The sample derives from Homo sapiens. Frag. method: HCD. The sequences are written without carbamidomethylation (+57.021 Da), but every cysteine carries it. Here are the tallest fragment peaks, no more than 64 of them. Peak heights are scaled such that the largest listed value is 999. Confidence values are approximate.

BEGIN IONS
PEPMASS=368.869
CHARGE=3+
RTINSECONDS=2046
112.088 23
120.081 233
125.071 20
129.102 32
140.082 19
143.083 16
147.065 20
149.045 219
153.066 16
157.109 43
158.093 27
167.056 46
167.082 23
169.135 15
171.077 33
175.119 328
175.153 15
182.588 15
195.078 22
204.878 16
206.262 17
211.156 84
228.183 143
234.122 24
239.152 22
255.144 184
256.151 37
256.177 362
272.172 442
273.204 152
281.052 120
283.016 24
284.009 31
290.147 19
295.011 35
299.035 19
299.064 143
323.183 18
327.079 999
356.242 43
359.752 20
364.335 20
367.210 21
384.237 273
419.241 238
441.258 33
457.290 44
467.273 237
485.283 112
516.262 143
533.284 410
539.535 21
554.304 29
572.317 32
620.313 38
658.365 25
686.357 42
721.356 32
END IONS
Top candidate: RVQTSNFPR (confident, 99%)
PTMs: none
Formula: C47H77N17O14
Calculated mass: 1103.5836 Da
Cleavages seen: 7 of 8
From protein: Guanylate-binding protein 6 (GBP6, Q6ZN66)
Order taken from the database: R1-V2
What each peak is: imm(R-NH3) = 112.088 | imm(F) = 120.081 | y1-H2O = 157.109 | y1-NH3 = 158.093 | y1 = 175.119 | a2 = 228.183 | b2-NH3 = 239.152 | y2-NH3 = 255.144 | b2 = 256.177 | y2 = 272.172 | a3 = 356.242 | b3-NH3 = 367.210 | b3 = 384.237 | y3 = 419.241 | a4 = 457.290 | b4-H2O = 467.273 | b4 = 485.283 | y4-NH3 = 516.262 | y4 = 533.284 | b5-H2O = 554.304 | b5 = 572.317 | y5 = 620.313 | a6 = 658.365 | b6 = 686.357 | y6 = 721.356